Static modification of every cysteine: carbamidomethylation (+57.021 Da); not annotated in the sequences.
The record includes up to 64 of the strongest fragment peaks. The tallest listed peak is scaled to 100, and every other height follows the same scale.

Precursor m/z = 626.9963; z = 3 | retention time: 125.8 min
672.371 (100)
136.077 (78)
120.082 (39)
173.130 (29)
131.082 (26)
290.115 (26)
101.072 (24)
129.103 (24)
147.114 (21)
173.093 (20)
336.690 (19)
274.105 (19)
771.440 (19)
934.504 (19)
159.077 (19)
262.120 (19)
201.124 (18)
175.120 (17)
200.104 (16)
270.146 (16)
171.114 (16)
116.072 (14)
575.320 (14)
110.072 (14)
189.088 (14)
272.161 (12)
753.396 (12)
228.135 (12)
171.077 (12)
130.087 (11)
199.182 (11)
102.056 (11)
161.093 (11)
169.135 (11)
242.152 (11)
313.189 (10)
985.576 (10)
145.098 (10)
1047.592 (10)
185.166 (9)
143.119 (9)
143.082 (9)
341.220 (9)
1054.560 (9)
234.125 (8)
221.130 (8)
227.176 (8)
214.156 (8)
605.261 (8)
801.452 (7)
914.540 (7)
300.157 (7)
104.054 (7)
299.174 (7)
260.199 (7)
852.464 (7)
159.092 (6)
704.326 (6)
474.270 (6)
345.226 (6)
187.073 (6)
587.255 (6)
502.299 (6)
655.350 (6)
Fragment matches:
m/z 175.120: y1 +R
m/z 345.226: y3 +VA
m/z 474.270: y4 +E
m/z 575.320: y5 +T
m/z 672.371: y6 +P
m/z 336.690: y6(2+)
m/z 771.440: y7 +V
m/z 934.504: y8 +Y
m/z 1047.592: y9 +L
m/z 159.077: b2 +SA
m/z 274.105: b3 +D
m/z 605.261: b6 +MSL
m/z 704.326: b7 +V
m/z 655.350: y6-NH3
m/z 587.255: b6-H2O
m/z 131.082: a2
m/z 300.157: internal-EVA
m/z 341.220: internal-LVQ
m/z 101.072: Q immonium
m/z 102.056: E immonium
m/z 104.054: M immonium
m/z 136.077: Y immonium
Call: SADMSLVQLYVPTEVAR 0.99
Formula: C82H135N21O27S | Precursor mass error: +6.0 ppm | Intensity explained: 45% | Cleavages seen: 12 of 16 | Protein: V-type proton ATPase subunit a (VPH1, Q59R99) | Neutral mass: 1877.967 Da | Residues whose order the peaks leave open: S1-A2, M4-L6, V15-A16

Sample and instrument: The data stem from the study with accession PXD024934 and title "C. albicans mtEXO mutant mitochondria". Taxon: Candida albicans. The study examines how loss of the main mitochondrial RNA-degrading complex (mtEXO) changes the mitochondrial proteome of Candida albicans. Proteins from mitochondria isolated from mutant and control strains were compared by LC-MS/MS. The sample: material: isolated mitochondria; extract: FASP trypsin digest. The protease used was trypsin. Setup: LTQ Orbitrap Elite, HCD.